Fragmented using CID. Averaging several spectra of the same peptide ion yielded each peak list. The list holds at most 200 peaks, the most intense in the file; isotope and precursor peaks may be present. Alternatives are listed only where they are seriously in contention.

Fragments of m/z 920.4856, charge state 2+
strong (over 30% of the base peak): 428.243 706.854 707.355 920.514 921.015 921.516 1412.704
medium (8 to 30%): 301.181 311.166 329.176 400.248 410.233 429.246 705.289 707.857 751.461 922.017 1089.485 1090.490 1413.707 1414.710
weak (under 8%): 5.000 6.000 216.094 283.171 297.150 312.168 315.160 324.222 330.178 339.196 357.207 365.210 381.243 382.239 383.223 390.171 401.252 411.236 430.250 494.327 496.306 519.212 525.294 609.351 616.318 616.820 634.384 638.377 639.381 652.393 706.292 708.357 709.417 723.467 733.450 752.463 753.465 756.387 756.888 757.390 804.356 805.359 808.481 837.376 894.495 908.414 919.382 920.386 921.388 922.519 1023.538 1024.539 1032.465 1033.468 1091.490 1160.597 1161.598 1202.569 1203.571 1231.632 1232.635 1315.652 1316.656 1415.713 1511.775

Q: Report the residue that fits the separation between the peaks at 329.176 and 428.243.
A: The two peaks differ by 99.067; this matches valine (V), residue mass 99.068.

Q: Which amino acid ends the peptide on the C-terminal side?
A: Tyrosine [Y].

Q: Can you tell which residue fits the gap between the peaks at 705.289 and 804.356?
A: The spacing of 99.067 matches valine (V), whose residue mass is 99.068.

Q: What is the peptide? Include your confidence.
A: GASLVPLLGIDVWEHAY, 99%

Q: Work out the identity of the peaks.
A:
| m/z | ion |
|---|---|
| 216.09 | b3 |
| 301.18 | a4 |
| 311.17 | b4-H2O |
| 312.17 | b4-H2O M+1 |
| 324.22 | PLL internal |
| 329.18 | b4 |
| 330.18 | b4 M+1 |
| 381.24 | PLLG internal |
| 390.17 | y3 |
| 400.25 | a5 |
| 401.25 | a5 M+1 |
| 410.23 | b5-H2O |
| 411.24 | b5-H2O M+1 |
| 428.24 | b5 |
| 429.25 | b5 M+1 |
| 430.25 | b5 M+2 |
| 494.33 | PLLGI internal |
| 519.21 | y4 |
| 525.29 | b6 |
| 609.35 | PLLGID internal |
| 638.38 | b7 |
| 639.38 | b7 M+1 |
| 705.29 | y5 |
| 706.29 | y5 M+1 |
| 706.85 | y12++ |
| 707.36 | y12++ M+1 |
| 707.86 | y12++ M+2 |
| 708.36 | y12++ M+3 |
| 723.47 | a8 |
| 733.45 | b8-H2O |
| 751.46 | b8 |
| 752.46 | b8 M+1 |
| 753.47 | b8 M+2 |
| 756.39 | y13++ |
| 756.89 | y13++ M+1 |
| 757.39 | y13++ M+2 |
| 804.36 | y6 |
| 805.36 | y6 M+1 |
| 808.48 | b9 |
| 1032.47 | y8 |
| 1033.47 | y8 M+1 |
| 1089.49 | y9 |
| 1090.49 | y9 M+1 |
| 1091.49 | y9 M+2 |
| 1202.57 | y10 |
| 1203.57 | y10 M+1 |
| 1315.65 | y11 |
| 1316.66 | y11 M+1 |
| 1412.70 | y12 |
| 1413.71 | y12 M+1 |
| 1414.71 | y12 M+2 |
| 1415.71 | y12 M+3 |
| 1511.78 | y13 |

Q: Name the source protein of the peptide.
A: Superoxide dismutase [Mn] 3.1, mitochondrial (SODA.4, P09233), residues 186 to 202 (not unique: other genes encoding it, 3).

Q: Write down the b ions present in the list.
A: b3, b4, b5, b6, b7, b8 and b9.

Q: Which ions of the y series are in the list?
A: y3, y4, y5, y6, y8, y9, y10, y11, y12 and y13.